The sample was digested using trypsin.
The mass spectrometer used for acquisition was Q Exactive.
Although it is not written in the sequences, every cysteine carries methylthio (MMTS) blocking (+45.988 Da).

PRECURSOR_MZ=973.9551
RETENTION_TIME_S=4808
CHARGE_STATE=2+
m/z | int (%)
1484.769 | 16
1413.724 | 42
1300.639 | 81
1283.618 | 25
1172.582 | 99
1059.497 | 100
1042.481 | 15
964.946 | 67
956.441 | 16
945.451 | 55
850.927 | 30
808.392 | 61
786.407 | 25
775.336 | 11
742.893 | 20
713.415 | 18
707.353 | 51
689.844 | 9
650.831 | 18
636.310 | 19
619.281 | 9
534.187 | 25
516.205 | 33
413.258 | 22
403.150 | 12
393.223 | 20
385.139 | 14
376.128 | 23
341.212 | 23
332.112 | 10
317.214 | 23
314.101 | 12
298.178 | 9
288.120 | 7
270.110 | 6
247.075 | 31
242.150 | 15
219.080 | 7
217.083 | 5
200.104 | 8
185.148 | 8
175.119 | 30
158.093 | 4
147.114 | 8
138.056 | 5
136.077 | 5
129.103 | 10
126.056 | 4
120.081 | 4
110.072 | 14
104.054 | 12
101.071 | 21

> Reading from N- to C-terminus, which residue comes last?
Arginine (R)

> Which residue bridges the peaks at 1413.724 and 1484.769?
That is a gap of 71.045, so it matches alanine (A) (residue mass 71.037).

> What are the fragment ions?
y1 = 175.119, y3 = 393.223, y5 = 636.310, y6 = 707.353, y7 = 808.392, y8 = 945.451, y9 = 1059.497, y10 = 1172.582, y11 = 1300.639, y11++ = 650.831, y12 = 1413.724, y13 = 1484.769, y13++ = 742.893, y14++ = 786.407, y15++ = 850.927, b2 = 247.075, b5 = 534.187, b7 = 775.336, y1-NH3 = 158.093, y5-NH3 = 619.281, y9-NH3 = 1042.481, y11-NH3 = 1283.618, a2 = 219.080, precursor-H2O++ = 964.946, int ES = 217.083, int LQ = 242.150, int ESA-H2O = 270.110, int ESA = 288.120, int DES-H2O = 314.101, int DES = 332.112, immonium Q = 101.071, immonium M = 104.054, immonium H = 110.072, immonium F = 120.081

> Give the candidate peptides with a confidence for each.
MDESALQLNHTANEFAR (0.99)

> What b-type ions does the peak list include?
b2, b5 and b7.